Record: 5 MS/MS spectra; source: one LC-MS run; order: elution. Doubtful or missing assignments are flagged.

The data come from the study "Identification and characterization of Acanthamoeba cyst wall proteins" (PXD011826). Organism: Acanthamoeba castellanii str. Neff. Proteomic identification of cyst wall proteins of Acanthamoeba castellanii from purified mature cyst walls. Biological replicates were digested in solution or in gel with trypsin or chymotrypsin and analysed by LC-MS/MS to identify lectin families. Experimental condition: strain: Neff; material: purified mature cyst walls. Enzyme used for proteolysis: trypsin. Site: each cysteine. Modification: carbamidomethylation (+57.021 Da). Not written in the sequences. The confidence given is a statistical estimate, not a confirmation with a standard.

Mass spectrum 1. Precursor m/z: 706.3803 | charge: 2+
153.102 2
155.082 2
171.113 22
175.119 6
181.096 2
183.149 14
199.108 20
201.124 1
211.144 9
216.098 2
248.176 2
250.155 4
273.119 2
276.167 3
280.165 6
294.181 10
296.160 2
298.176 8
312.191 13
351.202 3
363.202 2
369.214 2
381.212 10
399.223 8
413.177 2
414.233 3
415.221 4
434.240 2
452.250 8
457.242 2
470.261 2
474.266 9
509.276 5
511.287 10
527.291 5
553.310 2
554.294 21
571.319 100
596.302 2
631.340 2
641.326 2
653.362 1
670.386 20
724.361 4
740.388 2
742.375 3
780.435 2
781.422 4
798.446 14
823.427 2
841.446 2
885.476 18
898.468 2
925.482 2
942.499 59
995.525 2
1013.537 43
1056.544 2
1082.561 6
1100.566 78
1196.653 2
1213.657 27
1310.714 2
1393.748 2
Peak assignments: 175.119 is y1 +R, 276.167 is y2 +T, 474.266 is y4 +PT, 571.319 is y5 +P, 670.386 is y6 +V, 798.446 is y7 +Q, 885.476 is y8 +S, 942.499 is y9 +G, 1013.537 is y10 +A, 1100.566 is y11 +S, 1213.657 is y12 +L, 1310.714 is y13 +P, 199.108 is b2 +TP, 312.191 is b3 +L, 399.223 is b4 +S, 470.261 is b5 +A, 742.375 is b8 +GSQ, 841.446 is b9 +V, 457.242 is y4-NH3, 553.310 is y5-H2O, 554.294 is y5-NH3, 653.362 is y6-NH3, 780.435 is y7-H2O, 781.422 is y7-NH3, 434.240 is y8-H2O(2+), 995.525 is y10-H2O, 1082.561 is y11-H2O, 181.096 is b2-H2O, 294.181 is b3-H2O, 381.212 is b4-H2O, 452.250 is b5-H2O, 509.276 is b6-H2O, 596.302 is b7-H2O, 724.361 is b8-H2O, 823.427 is b9-H2O, 171.113 is a2, 183.149 is int. PL-CO, 201.124 is int. LS, 211.144 is int. PL, 216.098 is int. SQ, 273.119 is int. GSQ, 280.165 is int. PLS-H2O, 296.160 is int. PPT, 298.176 is int. PLS, 369.214 is int. PLSA
Hits:
  TPLSAGSQVPPTTR: 99%
Matched intensity: 91%
Organism: Acanthamoeba castellanii
Residues the ladder does not order: P11-T12

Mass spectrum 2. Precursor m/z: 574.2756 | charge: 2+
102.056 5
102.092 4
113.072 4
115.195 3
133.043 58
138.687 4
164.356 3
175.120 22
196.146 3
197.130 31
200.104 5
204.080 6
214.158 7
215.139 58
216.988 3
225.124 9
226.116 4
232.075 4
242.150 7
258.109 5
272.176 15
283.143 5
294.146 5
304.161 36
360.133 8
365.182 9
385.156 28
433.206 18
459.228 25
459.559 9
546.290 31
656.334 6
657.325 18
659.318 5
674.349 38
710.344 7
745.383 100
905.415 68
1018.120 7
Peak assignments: 175.120 is y1 +R, 304.161 is y2 +E, 433.206 is y3 +E, 546.290 is y4 +L, 674.349 is y5 +Q, 745.383 is y6 +A, 905.415 is y7 +C, 656.334 is y5-H2O, 657.325 is y5-NH3, 225.124 is b2-H2O, 385.156 is b3-H2O, 102.056 is a1, 215.139 is a2, 200.104 is int. AQ, 204.080 is int. CA-CO, 232.075 is int. CA, 242.150 is int. QL, 360.133 is int. CAQ, 133.043 is immonium C(cam)
Hits:
  ELCAQLEER: 99%
Matched intensity: 77%
Organism: Acanthamoeba castellanii
Residues the ladder does not order: E1-L2

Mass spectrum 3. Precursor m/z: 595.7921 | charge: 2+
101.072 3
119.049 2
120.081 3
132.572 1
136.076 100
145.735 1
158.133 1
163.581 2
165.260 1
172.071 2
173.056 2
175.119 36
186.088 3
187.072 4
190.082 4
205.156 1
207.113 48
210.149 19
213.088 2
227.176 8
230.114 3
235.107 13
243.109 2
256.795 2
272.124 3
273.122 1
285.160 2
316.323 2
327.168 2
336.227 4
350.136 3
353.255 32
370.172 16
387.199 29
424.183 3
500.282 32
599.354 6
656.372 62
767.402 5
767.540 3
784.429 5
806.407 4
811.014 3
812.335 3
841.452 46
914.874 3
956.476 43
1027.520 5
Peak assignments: 175.119 is y1 +R, 387.199 is y3 +PD, 500.282 is y4 +L, 599.354 is y5 +V, 656.372 is y6 +G, 784.429 is y7 +Q, 841.452 is y8 +G, 956.476 is y9 +D, 1027.520 is y10 +A, 235.107 is b2 +YA, 350.136 is b3 +D, 273.122 is y2-NH3, 370.172 is y3-NH3, 767.402 is y7-NH3, 207.113 is a2, 173.056 is int. DG, 186.088 is int. GQ, 187.072 is int. AD, 213.088 is int. PD, 243.109 is int. GQG, 101.072 is immonium Q, 136.076 is immonium Y
Hits:
  YADGQGVLPDR: 99%
Matched intensity: 80%
Residues the ladder does not order: P9-D10

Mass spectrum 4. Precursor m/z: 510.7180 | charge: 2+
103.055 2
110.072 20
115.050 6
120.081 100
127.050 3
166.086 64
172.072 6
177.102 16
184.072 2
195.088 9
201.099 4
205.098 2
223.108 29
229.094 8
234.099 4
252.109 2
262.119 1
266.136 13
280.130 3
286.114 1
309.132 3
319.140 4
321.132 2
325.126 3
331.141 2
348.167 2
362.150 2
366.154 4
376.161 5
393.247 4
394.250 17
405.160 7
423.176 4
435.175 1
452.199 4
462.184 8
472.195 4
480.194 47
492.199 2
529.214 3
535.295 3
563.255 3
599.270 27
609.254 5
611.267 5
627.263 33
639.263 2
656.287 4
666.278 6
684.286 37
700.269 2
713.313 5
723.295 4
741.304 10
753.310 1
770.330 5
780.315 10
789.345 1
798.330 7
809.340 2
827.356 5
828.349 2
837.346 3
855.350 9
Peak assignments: no ion series assigned
Hits: unidentified

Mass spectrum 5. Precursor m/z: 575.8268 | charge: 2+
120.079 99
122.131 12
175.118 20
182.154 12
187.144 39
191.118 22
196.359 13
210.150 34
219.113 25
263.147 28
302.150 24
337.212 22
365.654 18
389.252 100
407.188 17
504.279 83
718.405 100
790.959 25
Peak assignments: 175.118 is y1 +R, 389.252 is y3 +TL, 504.279 is y4 +D, 718.405 is y6 +TL, 219.113 is b2 +FA, 302.150 is b3-H2O, 191.118 is a2, 120.079 is immonium F
Hits:
  FATITLDTLR: 90%
Matched intensity: 68%
Organism: Acanthamoeba castellanii
Residues the ladder does not order: F1-A2, T3-I4, T5-L6, T8-L9